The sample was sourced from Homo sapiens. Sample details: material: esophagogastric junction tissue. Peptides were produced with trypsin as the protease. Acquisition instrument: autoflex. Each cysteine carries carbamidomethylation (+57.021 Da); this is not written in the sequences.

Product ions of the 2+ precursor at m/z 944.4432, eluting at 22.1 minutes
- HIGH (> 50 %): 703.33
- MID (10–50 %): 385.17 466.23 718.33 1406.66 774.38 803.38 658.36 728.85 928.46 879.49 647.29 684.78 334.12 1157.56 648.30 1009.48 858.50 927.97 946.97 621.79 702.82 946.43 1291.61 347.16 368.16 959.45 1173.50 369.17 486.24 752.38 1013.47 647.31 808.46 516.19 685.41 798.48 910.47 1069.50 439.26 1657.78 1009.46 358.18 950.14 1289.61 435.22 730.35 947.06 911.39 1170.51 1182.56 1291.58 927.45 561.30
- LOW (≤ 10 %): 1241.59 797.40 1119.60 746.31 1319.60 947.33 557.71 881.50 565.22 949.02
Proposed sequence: [+26.0157]-EGATVYATGTHAQVEDGR [about even]
Peak identities: y3 347.16 | b4 385.17 | int. ATVY 435.22 | b5-H2O 466.23 | b6 647.31 | b13-H2O^2+ 648.30 | y13^2+ 702.82 | y6 703.33 | b7 718.33 | y7 774.38 | b10-H2O 959.45 | y10 1069.50 | y12 1241.59 | y16-H2O 1657.78